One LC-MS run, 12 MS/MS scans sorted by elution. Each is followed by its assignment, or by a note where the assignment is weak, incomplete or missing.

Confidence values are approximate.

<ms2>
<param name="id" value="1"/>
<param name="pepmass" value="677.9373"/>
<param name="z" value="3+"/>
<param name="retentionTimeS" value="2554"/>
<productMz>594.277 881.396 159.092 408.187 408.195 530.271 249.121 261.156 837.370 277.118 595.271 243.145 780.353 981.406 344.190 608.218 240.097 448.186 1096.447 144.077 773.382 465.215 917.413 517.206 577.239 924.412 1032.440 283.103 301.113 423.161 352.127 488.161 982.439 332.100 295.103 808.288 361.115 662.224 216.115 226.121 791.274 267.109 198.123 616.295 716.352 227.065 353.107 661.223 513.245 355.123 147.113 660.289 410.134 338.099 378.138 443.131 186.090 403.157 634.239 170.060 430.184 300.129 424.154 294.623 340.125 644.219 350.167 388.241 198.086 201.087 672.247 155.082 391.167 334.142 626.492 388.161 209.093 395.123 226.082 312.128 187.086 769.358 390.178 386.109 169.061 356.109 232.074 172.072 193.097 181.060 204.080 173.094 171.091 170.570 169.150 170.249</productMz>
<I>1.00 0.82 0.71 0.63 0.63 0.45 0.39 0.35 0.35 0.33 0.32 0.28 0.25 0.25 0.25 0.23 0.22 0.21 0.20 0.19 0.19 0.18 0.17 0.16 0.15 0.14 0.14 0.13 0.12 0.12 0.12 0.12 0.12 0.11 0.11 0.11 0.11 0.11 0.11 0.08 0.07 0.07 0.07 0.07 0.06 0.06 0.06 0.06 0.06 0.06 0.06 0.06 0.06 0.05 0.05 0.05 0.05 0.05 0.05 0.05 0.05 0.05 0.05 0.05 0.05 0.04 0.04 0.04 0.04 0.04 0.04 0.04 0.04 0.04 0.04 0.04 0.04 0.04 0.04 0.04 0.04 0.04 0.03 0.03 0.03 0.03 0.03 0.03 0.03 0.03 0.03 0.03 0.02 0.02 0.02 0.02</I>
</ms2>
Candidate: FEGNC(cam)AEQDGSGWWM(ox)NK - confident
PTMs: carbamidomethylation on C5 and oxidation on M15 | Precursor error: +0.7 ppm | Protein's organism: Mus musculus | Order not fixed by the main ion series: F1-E2, A6-E7
Assigned peaks: 147.11 (y1), 261.16 (y2), 408.19 (y3), 594.28 (y4), 780.35 (y5), 837.37 (y6), 924.41 (y7), 981.41 (y8), 1096.45 (y9), 277.12 (b2), 334.14 (b3), 448.19 (b4), 608.22 (b5), 808.29 (b7), 243.15 (y2-H2O), 344.19 (y3-CH4SO), 390.18 (y3-H2O), 391.17 (y3-NH3), 530.27 (y4-CH4SO), 577.24 (y4-NH3), 716.35 (y5-CH4SO), 662.22 (b6-NH3), 791.27 (b7-NH3), 249.12 (a2), 144.08 (internal-GN-CO), 172.07 (internal-GN), 173.09 (internal-AE-CO), 201.09 (internal-AE), 204.08 (internal-C(cam)A-CO), 232.07 (internal-C(cam)A), 283.10 (internal-EGN-H2O), 301.11 (internal-EGN), 332.10 (internal-GNC(cam)), 361.12 (internal-C(cam)AE), 388.16 (internal-GSGW), 430.18 (internal-GWW), 159.09 (imm W)

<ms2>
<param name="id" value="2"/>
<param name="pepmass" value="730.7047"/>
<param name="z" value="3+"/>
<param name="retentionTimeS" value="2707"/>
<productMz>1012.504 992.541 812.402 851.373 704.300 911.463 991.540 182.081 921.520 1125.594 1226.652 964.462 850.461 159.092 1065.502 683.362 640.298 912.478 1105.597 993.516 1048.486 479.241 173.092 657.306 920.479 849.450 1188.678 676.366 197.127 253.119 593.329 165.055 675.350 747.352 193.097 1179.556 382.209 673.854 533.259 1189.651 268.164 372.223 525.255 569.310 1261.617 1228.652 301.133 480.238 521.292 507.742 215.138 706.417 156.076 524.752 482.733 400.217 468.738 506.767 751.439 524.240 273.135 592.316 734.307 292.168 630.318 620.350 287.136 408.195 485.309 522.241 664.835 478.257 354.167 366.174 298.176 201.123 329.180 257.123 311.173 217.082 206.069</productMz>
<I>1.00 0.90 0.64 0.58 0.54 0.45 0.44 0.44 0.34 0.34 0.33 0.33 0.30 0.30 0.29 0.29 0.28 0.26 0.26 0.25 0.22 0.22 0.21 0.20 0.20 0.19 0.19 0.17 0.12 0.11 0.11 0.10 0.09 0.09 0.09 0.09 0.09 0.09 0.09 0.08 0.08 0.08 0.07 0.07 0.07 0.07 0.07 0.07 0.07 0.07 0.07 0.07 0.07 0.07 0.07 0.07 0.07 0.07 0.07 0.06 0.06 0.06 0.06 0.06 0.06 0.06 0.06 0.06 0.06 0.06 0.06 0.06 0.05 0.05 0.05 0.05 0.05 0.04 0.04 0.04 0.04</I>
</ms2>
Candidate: M(ox)RPSTDFLTITVENSHGLR - confident
PTMs: oxidation on M1 | Precursor error: +1.1 ppm | Order not fixed by the main ion series: M1-D6, S15-R19
Assigned peaks: 569.31 (y5), 683.36 (y6), 812.40 (y7), 911.46 (y8), 1012.50 (y9), 506.77 (y9++), 1125.59 (y10), 1226.65 (y11), 704.30 (b6), 851.37 (b7), 964.46 (b8), 482.73 (b8++), 1065.50 (b9), 533.26 (b9++), 1048.49 (b9-NH3), 524.24 (b9-H2O++), 524.75 (b9-NH3++), 1261.62 (b11-H2O), 525.26 (b9-NH3++ M+1)

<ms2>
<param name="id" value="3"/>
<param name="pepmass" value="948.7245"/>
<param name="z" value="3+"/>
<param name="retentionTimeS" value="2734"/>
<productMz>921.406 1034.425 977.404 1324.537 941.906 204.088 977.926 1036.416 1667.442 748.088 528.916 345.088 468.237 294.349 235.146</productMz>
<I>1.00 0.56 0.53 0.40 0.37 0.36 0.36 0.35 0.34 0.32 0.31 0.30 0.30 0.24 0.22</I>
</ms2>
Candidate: VEDC(cam)C(cam)LNAAYAFQEHDGGLC(cam)QAC(cam)R - possible
Assigned peaks: 921.41 (y8), 1036.42 (y9), 941.91 (y16++), 977.40 (y17++), 1034.43 (y18++)

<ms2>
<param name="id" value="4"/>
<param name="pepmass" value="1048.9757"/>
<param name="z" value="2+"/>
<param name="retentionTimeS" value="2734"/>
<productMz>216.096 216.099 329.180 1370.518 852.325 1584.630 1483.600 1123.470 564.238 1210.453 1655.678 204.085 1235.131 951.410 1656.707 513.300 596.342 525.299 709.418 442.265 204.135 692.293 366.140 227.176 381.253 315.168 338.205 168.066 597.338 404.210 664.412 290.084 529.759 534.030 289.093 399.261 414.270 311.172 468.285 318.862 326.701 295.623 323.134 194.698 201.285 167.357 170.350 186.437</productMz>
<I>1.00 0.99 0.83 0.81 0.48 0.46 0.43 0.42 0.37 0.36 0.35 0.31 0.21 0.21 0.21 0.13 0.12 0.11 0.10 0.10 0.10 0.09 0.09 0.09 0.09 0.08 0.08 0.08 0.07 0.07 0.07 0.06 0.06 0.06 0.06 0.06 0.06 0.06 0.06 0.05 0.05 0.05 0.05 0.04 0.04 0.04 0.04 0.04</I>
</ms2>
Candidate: SQLLATLC(cam)SGDVC(cam)QC(cam)AEGK - confident
PTMs: carbamidomethylation on C8, carbamidomethylation on C13 and carbamidomethylation on C15 | Precursor error: +1.5 ppm | Order not fixed by the main ion series: S1-Q2, C8-S9, G10-D11, A16-E17, G18-K19
Assigned peaks: 204.14 (y2), 404.21 (y4), 564.24 (y5), 692.29 (y6), 852.33 (y7), 951.41 (y8), 1123.47 (y10), 1370.52 (y12), 1483.60 (y13), 1584.63 (y14), 1655.68 (y15), 216.10 (b2), 329.18 (b3), 442.27 (b4), 513.30 (b5), 315.17 (y3-H2O), 311.17 (b3-H2O), 596.34 (b6-H2O), 709.42 (b7-H2O), 414.27 (a4), 227.18 (internal-LL), 289.09 (internal-C(cam)Q), 399.26 (internal-LLAT)

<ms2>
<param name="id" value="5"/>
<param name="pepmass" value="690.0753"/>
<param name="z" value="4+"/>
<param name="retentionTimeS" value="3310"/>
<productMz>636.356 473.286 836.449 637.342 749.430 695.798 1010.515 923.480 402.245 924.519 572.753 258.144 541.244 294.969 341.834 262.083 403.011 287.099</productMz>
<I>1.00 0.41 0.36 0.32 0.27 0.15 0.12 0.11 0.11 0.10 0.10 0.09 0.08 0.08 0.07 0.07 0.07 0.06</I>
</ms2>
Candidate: TC(cam)SASDIHIDNGFLSESSSIYALNR - probable
PTMs: carbamidomethylation on C2 | Precursor error: +0.3 ppm | Protein's organism: Mus musculus | Order not fixed by the main ion series: T1-C2, S3-E16, L23-R25
Assigned peaks: 402.25 (y3), 473.29 (y4), 636.36 (y5), 749.43 (y6), 836.45 (y7), 923.48 (y8), 1010.52 (y9), 262.08 (b2), 287.10 (internal-DNG)

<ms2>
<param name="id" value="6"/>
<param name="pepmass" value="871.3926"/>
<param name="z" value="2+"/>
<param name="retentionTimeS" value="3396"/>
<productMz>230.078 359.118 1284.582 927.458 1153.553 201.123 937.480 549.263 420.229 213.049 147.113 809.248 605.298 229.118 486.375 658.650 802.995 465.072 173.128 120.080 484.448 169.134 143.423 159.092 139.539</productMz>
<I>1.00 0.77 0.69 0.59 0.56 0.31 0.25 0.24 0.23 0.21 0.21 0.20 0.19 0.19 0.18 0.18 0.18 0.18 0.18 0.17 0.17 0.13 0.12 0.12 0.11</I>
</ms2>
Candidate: DNEVMDTFQIEC(cam)LK - confident
PTMs: carbamidomethylation on C12 | Precursor error: +0.4 ppm | Protein's organism: Mus musculus | Order not fixed by the main ion series: D1-N2, D6-T7, F8-I10, C12-L13
Assigned peaks: 147.11 (y1), 420.23 (y3), 549.26 (y4), 937.48 (y7), 1153.55 (y9), 1284.58 (y10), 230.08 (b2), 359.12 (b3), 213.05 (b2-NH3), 201.12 (internal-EV-CO), 229.12 (internal-EV), 120.08 (imm F)

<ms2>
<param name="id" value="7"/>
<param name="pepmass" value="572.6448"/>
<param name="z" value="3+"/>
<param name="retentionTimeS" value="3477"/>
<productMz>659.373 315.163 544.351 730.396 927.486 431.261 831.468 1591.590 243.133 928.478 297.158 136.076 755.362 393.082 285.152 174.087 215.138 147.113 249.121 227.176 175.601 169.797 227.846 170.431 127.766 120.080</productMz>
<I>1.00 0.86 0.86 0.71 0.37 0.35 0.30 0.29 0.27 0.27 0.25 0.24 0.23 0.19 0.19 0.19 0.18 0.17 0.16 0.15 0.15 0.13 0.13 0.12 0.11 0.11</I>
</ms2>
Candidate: NSILETLNTADLGNLK - probable
PTMs: none | Precursor error: +1.4 ppm | Protein's organism: Mus musculus | Order not fixed by the main ion series: N1-I3, L4-N8, G13-L15
Assigned peaks: 147.11 (y1), 431.26 (y4), 544.35 (y5), 659.37 (y6), 730.40 (y7), 831.47 (y8), 315.16 (b3), 927.49 (y9-H2O), 928.48 (y9-NH3), 297.16 (b3-H2O), 174.09 (a2), 215.14 (internal-TL), 227.18 (internal-IL), 243.13 (internal-LE)

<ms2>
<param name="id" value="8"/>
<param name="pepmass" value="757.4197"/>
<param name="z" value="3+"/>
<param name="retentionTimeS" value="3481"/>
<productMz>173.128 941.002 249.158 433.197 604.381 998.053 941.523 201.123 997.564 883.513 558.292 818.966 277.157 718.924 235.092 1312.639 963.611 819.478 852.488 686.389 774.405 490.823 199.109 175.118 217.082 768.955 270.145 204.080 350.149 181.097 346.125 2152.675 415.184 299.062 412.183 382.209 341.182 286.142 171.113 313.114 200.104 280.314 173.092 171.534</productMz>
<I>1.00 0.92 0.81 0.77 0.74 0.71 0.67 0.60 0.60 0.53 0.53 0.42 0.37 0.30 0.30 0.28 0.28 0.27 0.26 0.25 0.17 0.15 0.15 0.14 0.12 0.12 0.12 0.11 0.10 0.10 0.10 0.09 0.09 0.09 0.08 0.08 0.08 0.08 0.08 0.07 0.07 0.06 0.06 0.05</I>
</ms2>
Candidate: LYIDETVNDNIPLNLRVLR - probable
PTMs: none | Precursor error: -2.5 ppm | Protein's organism: Mus musculus | Order not fixed by the main ion series: L1-Y2, T6-V7, N8-D9, N10-I11, P12-L18
Assigned peaks: 175.12 (y1), 490.82 (y8++), 604.38 (y10++), 718.92 (y12++), 818.97 (y14++), 883.51 (y15++), 941.00 (y16++), 997.56 (y17++), 277.16 (b2), 963.61 (y8-NH3), 249.16 (a2), 173.13 (internal-TV-CO), 201.12 (internal-TV), 346.13 (internal-DET)

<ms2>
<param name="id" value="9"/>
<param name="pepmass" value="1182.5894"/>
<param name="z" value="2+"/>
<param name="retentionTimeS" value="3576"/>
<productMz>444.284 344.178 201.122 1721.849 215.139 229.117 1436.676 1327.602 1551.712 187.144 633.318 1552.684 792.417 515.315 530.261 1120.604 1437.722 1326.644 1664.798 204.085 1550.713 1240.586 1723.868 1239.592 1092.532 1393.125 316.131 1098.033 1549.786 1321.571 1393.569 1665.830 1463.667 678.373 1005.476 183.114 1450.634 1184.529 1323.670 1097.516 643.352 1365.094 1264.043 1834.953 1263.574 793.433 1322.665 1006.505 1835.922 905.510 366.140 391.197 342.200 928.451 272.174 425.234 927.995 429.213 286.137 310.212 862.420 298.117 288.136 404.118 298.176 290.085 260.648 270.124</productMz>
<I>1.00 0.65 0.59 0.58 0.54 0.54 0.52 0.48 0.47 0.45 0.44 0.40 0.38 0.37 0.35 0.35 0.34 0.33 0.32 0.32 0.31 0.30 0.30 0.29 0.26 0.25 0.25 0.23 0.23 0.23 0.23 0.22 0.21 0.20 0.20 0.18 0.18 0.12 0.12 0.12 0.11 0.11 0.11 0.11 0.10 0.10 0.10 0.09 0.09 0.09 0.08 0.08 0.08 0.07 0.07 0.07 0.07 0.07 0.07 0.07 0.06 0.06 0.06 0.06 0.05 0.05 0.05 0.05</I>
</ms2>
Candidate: TLEWIGDINSDGSAINYAPSIK - confident
PTMs: none | Precursor error: -0.1 ppm | Order not fixed by the main ion series: T1-L2, S10-D11, G12-A14, P19-K22
Assigned peaks: 444.28 (y4), 515.32 (y5), 678.37 (y6), 792.42 (y7), 905.51 (y8), 1120.60 (y11), 1322.67 (y13), 1436.68 (y14), 1549.79 (y15), 1664.80 (y16), 1721.85 (y17), 1834.95 (y18), 215.14 (b2), 344.18 (b3), 530.26 (b4), 643.35 (b5), 187.14 (a2), 298.18 (internal-PSI), 391.20 (internal-INY), 429.21 (internal-LEW), 1323.67 (y13 M+1)

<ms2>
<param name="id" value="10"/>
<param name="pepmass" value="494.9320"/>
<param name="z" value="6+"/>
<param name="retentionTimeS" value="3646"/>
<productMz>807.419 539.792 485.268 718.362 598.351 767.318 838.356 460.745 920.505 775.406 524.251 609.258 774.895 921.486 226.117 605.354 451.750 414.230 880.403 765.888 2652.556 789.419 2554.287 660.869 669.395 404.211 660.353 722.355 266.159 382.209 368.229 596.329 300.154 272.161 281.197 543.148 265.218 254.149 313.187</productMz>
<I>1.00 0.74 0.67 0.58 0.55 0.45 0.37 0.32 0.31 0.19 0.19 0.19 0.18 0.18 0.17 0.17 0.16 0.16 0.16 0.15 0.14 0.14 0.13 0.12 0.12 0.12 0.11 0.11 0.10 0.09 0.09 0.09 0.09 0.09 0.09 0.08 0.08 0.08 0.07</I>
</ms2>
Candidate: KVADALASAAGHLDDLPGALSALSDLHAHK - probable
PTMs: none | Precursor error: +0.6 ppm | Protein's organism: Mus musculus | Order not fixed by the main ion series: K1-D4, S8-D15, G18-A19, S21-A22, S24-D25, L26-K30
Assigned peaks: 605.35 (y5), 807.42 (y7), 404.21 (y7++), 920.51 (y8), 460.75 (y8++), 539.79 (y10++), 596.33 (y11++), 660.35 (y13++), 414.23 (b4), 485.27 (b5), 598.35 (b6), 669.40 (b7), 718.36 (b15++), 774.90 (b16++), 266.16 (y2-H2O), 451.75 (y8-H2O++), 281.20 (b3-H2O), 765.89 (b16-H2O++), 226.12 (internal-PGA), 254.15 (internal-LAS-H2O), 272.16 (internal-LAS), 300.15 (internal-DAL)

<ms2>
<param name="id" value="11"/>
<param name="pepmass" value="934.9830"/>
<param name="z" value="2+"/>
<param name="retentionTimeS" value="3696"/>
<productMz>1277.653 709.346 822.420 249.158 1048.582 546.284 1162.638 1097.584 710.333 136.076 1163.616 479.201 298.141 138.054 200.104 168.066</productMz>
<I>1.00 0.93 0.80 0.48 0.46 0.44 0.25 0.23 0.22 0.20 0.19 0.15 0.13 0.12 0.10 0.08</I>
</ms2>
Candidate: LYDSLDNLLIYSHFR - probable
PTMs: none | Precursor error: +2.5 ppm | Protein's organism: Mus musculus | Order not fixed by the main ion series: L1-L5, S12-R15
Assigned peaks: 546.28 (y4), 709.35 (y5), 822.42 (y6), 1048.58 (y8), 1162.64 (y9), 1277.65 (y10), 249.16 (a2), 136.08 (imm Y)

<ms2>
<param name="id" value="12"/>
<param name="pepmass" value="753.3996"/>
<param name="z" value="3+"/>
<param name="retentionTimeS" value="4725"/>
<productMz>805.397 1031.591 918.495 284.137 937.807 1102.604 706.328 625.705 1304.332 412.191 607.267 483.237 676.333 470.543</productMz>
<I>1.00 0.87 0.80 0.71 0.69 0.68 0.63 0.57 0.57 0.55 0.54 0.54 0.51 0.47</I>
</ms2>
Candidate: NAELGLFPWQALIVVEDTSR - probable
PTMs: none | Precursor error: +1.2 ppm | Order not fixed by the main ion series: N1-Q10, E16-R20
Assigned peaks: 607.27 (y5), 706.33 (y6), 805.40 (y7), 918.50 (y8), 1031.59 (y9), 1102.60 (y10), 284.14 (internal-PW), 483.24 (internal-PWQA)

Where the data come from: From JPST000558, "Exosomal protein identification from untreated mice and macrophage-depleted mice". The biological source of the sample is Mus musculus. The study asks which proteins on plasma-derived exosomes may relate to exosome clearance, which is delayed in mice lacking macrophages. Exosomes from the plasma of macrophage-depleted mice and of untreated control mice were compared by proteomics, with three samples per group. The sample: material: plasma-derived exosomes; treatment: macrophage depletion. Digested with trypsin. For these measurements the instrument was Q Exactive.